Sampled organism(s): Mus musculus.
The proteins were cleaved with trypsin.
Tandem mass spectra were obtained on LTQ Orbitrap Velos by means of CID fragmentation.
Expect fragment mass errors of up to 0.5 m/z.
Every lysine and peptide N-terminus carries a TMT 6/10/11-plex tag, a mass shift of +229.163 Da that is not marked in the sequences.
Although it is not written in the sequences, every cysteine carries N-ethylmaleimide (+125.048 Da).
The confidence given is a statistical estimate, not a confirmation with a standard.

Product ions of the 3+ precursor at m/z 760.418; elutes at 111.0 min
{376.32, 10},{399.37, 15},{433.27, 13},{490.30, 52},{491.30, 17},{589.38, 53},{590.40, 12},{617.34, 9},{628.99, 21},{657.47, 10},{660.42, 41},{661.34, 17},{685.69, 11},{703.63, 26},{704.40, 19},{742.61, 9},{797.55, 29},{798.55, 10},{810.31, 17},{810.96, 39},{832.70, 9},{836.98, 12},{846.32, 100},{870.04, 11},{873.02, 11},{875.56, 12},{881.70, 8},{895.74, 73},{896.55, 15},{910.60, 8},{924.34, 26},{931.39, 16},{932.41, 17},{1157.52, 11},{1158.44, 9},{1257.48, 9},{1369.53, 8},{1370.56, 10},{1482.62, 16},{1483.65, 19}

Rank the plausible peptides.
WDTCAPEVILHAVGGK [near certain, 99%]

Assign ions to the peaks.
{"376.32": "y1", "399.37": "y6++", "433.27": "y2", "490.30": "y3", "491.30": "y3 13C", "589.38": "y4", "590.40": "y4 13C", "617.34": "y10-H2O++", "628.99": "b8++", "660.42": "y5", "661.34": "y5 13C", "685.69": "b9++", "797.55": "y6", "798.55": "y6 13C", "810.31": "b11++", "836.98": "b12-H2O++", "846.32": "b12++", "895.74": "b13++", "910.60": "y7", "931.39": "b5", "932.41": "y15++", "1157.52": "b7", "1158.44": "b7 13C", "1369.53": "b9", "1482.62": "b10"}

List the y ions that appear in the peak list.
y1, y2, y3, y4, y5, y6, y7 and y15.

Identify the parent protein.
3'(2'),5'-bisphosphate nucleotidase 1 (Bpnt1, Q9Z0S1), residues 246 to 261.

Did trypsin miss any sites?
None present.

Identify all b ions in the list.
b5, b7, b8, b9, b10, b11, b12 and b13.